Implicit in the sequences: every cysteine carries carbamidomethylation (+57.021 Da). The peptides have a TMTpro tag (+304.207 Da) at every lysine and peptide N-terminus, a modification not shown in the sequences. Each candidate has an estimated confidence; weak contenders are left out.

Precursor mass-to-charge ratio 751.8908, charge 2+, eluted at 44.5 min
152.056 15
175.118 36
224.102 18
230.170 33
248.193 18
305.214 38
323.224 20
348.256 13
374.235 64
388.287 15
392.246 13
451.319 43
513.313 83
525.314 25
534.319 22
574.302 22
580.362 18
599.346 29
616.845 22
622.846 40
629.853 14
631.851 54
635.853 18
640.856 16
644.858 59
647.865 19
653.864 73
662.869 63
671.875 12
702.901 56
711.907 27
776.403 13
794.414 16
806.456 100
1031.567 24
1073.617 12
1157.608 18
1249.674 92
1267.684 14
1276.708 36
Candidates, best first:
1. S[+79.9663]PQPEEK (98%)
PTMs: phosphorylation on S1
Theoretical neutral mass: 1501.7675 Da
Cleavages seen: 4 of 6
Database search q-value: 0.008
From protein: Proliferation marker protein Ki-67 (Mki67, E9PVX6)
Location: 2649-2655
Taxon: Mus musculus
Measured neutral mass: 1501.767 Da
Residues the ladder does not order: P2-Q3, P4-E5
What each peak is:
806.46: y4
702.90: parent-98^2+
451.32: y1
305.21: cleaved tag
599.35: b3-98
1031.57: y6
580.36: y2

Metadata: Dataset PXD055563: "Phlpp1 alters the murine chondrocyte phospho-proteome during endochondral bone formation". Sample species: Mus musculus. Conditions of this sample: material: chondrocytes; extract: phosphopeptide enriched (Fe-NTA); fraction: 09. Digestion was done with trypsin. The instrument in this experiment was Orbitrap Fusion Lumos.